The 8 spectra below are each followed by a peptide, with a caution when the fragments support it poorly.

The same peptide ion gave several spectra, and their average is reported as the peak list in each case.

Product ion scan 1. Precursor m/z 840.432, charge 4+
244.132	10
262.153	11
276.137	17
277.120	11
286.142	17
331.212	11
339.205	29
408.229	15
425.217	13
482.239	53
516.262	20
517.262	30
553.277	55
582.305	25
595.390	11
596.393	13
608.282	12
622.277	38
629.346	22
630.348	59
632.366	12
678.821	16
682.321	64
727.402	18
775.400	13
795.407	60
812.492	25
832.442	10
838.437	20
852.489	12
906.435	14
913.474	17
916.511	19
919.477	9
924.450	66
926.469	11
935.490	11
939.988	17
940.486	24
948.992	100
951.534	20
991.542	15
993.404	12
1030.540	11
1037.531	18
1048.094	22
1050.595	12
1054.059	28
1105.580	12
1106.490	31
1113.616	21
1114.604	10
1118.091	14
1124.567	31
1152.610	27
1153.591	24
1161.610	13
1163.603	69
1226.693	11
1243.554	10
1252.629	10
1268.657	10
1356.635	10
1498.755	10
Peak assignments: 262.153 = y2; 425.217 = y3; 482.239 = y4; 553.277 = y5; 682.321 = y6; 795.407 = y7; 924.450 = y8; 1037.531 = y9; 1124.567 = y10; 1252.629 = y11; 913.474 = b16++; 948.992 = b17++; 1054.059 = b19++; 1118.091 = b20++; 1161.610 = b21++; 906.435 = y8-H2O; 939.988 = b17-H2O++; 940.486 = b17-NH3++; 1152.610 = b21-H2O++; 244.132 = KD internal; 286.142 = IN[+0.9840]G internal; 339.205 = PLQ internal
Possible sequences:
  E[-18.0106]GVINKDIN[+0.9840]GVVRWDFAPLQSLELEAGYSR 70%
  E[-18.0106]GVIN[+0.9840]KDINGVVRWDFAPLQSLELEAGYSR 20%
Same sequence; the site is what is uncertain.

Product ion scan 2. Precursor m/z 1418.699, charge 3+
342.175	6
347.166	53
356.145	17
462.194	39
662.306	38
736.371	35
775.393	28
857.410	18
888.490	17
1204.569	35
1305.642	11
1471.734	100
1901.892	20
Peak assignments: 347.166 = y3; 462.194 = y4; 662.306 = y6; 775.393 = y7; 888.490 = y8; 1204.569 = y11; 1471.734 = y14; 736.371 = y14++; 857.410 = y17++; 356.145 = PEE internal
Possible sequences:
  DNLPEELNFKPVADAIFN[+0.9840]GGLVGENGAPGINSDIITVDGDR 25%
  DNLPEELNFKPVADAIFNGGLVGEN[+0.9840]GAPGINSDIITVDGDR 20%
  DN[+0.9840]LPEELNFKPVADAIFNGGLVGENGAPGINSDIITVDGDR 5%
  DNLPEELN[+0.9840]FKPVADAIFNGGLVGENGAPGINSDIITVDGDR 5%
  something unlisted 45%
Same sequence; the site is what is uncertain.

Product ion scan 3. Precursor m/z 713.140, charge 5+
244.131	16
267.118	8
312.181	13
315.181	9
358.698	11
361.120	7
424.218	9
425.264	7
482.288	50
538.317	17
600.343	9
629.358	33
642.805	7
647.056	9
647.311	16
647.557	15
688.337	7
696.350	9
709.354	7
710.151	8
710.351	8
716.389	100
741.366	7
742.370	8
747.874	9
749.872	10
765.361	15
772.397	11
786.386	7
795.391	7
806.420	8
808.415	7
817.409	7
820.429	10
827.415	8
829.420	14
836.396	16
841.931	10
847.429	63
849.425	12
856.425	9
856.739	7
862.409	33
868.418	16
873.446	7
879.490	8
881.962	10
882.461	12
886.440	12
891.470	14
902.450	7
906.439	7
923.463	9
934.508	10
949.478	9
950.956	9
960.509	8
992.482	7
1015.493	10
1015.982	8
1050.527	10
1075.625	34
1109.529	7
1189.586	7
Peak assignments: 312.181 = y2; 425.264 = y3; 482.288 = y4; 629.358 = y5; 315.181 = y5++; 716.389 = y6; 358.698 = y6++; 847.429 = y7; 424.218 = y7++; 960.509 = y8; 992.482 = b9; 688.337 = b12++; 709.354 = b19+++; 742.370 = b20+++; 829.420 = y7-H2O
Possible sequences:
  E[-18.0106]QKADMVAHVFHSVASKYDVM[+15.9949]N[+0.9840]DLMSFGIHR 70%
  E[-18.0106]QKADM[+15.9949]VAHVFHSVASKYDVMN[+0.9840]DLMSFGIHR 15%
Same sequence; the site is what is uncertain.

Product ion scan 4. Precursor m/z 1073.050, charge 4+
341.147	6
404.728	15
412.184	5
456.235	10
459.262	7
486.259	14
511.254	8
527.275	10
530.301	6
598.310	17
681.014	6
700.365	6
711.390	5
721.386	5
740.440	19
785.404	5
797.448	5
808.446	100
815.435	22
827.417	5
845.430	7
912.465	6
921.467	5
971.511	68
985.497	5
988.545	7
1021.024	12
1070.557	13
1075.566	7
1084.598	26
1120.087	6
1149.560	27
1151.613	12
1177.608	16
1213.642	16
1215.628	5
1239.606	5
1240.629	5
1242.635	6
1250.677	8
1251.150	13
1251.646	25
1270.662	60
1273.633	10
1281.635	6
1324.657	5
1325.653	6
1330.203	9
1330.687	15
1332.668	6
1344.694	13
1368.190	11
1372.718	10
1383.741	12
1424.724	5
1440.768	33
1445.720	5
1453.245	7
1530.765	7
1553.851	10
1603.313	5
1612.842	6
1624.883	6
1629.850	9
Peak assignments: 527.275 = y5; 598.310 = y6; 711.390 = y7; 808.446 = y8; 404.728 = y8++; 971.511 = y9; 486.259 = y9++; 1084.598 = y10; 1213.642 = y11; 1270.662 = y12; 1383.741 = y13; 1440.768 = y14; 1553.851 = y15; 1624.883 = y16; 1330.687 = y25++; 1530.765 = y29++; 1629.850 = b15; 815.435 = b15++; 921.467 = b17++; 1251.646 = b23++; 1603.313 = b30++; 1151.613 = y22-NH3++; 1215.628 = y23-H2O++; 1273.633 = y24-NH3++; 797.448 = b7-H2O; 1612.842 = b15-NH3; 912.465 = b17-H2O++; 1242.635 = b23-H2O++; 1324.657 = b24-NH3++; 459.262 = PTFL internal
Possible sequences:
  EKPTFLVANKTDGLDPDQ[+0.9840]AVVDFYALGLGEIYPIAASHGR 65%
  EKPTFLVAN[+0.9840]KTDGLDPDQAVVDFYALGLGEIYPIAASHGR 25%
Same sequence; the site is what is uncertain.

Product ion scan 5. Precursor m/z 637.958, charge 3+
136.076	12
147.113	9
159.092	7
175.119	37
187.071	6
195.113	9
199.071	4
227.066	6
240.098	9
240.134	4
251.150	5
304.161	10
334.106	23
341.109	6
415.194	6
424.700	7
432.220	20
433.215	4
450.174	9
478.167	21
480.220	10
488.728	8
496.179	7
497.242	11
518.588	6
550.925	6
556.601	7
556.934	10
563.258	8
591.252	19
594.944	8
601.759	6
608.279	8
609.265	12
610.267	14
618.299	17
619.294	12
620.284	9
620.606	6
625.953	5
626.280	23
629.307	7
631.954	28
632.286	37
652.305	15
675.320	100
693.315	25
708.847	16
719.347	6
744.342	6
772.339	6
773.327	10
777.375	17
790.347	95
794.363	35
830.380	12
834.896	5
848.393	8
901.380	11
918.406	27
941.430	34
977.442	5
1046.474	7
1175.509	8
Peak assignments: 175.119 = y1; 304.161 = y2; 432.220 = y3; 618.299 = y4; 675.320 = y5; 790.347 = y6; 918.406 = y7; 1046.474 = y8; 1175.509 = y9; 652.305 = y10++; 708.847 = y11++; 777.375 = y12++; 518.588 = y12+++; 834.896 = y13++; 556.934 = y13+++; 594.944 = y14+++; 496.179 = b4; 609.265 = b5; 415.194 = y3-NH3; 772.339 = y6-H2O; 773.327 = y6-NH3; 901.380 = y7-NH3; 227.066 = b2-NH3; 341.109 = b3-H2O; 478.167 = b4-H2O; 591.252 = b5-H2O; 719.347 = b6-H2O; 848.393 = b7-H2O; 424.700 = b7-H2O++; 488.728 = b8-H2O++; 610.267 = b10-H2O++; 631.954 = p-H2O+++; 632.286 = p-NH3+++; 251.150 = HL internal; 480.220 = NN[+0.9840]HL internal; 159.092 = imm(W); 619.294 = y4 13C
Possible sequences:
  ENN[+0.9840]HLKEQQN[+0.9840]GWQER 70%
  EN[+0.9840]NHLKEQQN[+0.9840]GWQER 30%
Same sequence; the site is what is uncertain.

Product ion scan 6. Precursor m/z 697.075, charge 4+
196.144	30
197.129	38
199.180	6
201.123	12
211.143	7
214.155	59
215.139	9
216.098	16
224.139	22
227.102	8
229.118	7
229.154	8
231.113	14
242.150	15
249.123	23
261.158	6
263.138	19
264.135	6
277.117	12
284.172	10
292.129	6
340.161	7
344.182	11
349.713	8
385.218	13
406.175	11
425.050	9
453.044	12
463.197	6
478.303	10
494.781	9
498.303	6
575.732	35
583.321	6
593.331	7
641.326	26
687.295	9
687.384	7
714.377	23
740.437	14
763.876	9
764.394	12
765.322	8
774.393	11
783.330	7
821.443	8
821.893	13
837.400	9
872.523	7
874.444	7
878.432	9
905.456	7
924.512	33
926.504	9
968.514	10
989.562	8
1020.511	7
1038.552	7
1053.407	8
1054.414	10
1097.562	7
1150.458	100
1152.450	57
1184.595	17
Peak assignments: 284.172 = y2; 385.218 = y3; 498.303 = y4; 714.377 = y6; 924.512 = y8; 1038.552 = y9; 641.326 = y11++; 277.117 = b2; 783.330 = b7; 406.175 = b3-H2O; 463.197 = b4-H2O; 765.322 = b7-H2O; 249.123 = a2; 292.129 = FGS internal; 344.182 = EIT internal
Possible sequences:
  EFFGSSQLSQFMDQN[+0.9840]NPLSEITHK 80%
  EFFGSSQLSQFMDQNN[+0.9840]PLSEITHK 10%
Same sequence; the site is what is uncertain.

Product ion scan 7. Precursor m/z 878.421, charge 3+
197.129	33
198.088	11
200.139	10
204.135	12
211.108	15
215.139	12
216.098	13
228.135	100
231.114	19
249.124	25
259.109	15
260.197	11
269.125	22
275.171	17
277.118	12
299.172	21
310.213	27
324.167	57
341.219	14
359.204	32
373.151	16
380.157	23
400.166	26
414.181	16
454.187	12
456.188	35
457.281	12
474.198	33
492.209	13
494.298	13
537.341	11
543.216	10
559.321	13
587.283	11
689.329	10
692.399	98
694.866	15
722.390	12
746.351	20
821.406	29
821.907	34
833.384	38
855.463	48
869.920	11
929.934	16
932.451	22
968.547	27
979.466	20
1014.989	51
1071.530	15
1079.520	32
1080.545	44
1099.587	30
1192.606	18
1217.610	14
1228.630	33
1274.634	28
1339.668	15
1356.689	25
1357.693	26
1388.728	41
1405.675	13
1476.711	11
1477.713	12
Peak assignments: 359.204 = y3; 559.321 = y5; 722.390 = y6; 1080.545 = y10; 1217.610 = y11; 1274.634 = y12; 1405.675 = y13; 1476.711 = y14; 259.109 = b2; 373.151 = b3; 474.198 = b4; 587.283 = b5; 228.135 = y4-NH3++; 929.934 = y18-H2O++; 979.466 = y19-H2O++; 1014.989 = y20-H2O++; 1071.530 = y21-H2O++; 456.188 = b4-H2O; 231.114 = a2; 1477.713 = y14 13C
Possible sequences:
  E[-18.0106]FNTIAVDDGIAMGHGGMLYSLPSR 99%
Modifications: cyclisation to pyroglutamate on E1
Molecular formula: C115H177N31O36S2
Intensity explained: 33%

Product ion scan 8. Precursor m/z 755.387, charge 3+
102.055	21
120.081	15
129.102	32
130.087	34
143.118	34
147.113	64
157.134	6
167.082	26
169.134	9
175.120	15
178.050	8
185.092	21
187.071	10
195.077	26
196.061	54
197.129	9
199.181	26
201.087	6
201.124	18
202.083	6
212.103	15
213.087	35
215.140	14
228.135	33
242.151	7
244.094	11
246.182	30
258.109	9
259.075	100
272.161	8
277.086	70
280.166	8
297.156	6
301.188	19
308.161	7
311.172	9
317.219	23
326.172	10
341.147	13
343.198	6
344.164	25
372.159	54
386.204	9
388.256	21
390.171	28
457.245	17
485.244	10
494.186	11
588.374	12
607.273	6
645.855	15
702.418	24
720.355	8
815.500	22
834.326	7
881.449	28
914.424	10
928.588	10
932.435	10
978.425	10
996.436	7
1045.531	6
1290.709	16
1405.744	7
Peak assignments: 147.113 = y1; 246.182 = y2; 317.219 = y3; 388.256 = y4; 588.374 = y6; 702.418 = y7; 815.500 = y8; 928.588 = y9; 1290.709 = y12; 645.855 = y12++; 1405.744 = y13; 881.449 = y17++; 277.086 = b2; 390.171 = b3; 129.102 = y1-H2O; 130.087 = y1-NH3; 343.198 = y7-NH3++; 213.087 = b2-CH4SO; 259.075 = b2-H2O; 326.172 = b3-CH4SO; 372.159 = b3-H2O; 485.244 = b4-H2O; 102.055 = a1; 187.071 = AD internal; 201.124 = SL internal; 202.083 = NS internal; 212.103 = PN internal; 228.135 = LN internal; 242.151 = AAV internal; 244.094 = ADG internal; 272.161 = SLA internal; 386.204 = NSLA internal
Possible sequences:
  EM[+15.9949]LIADGIDPNELLNSLAAVK and a sodium ion in place of a proton (+21.982 Da), position not fixed by the fragments 99%

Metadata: Species: Escherichia coli. Fragmentation used: HCD.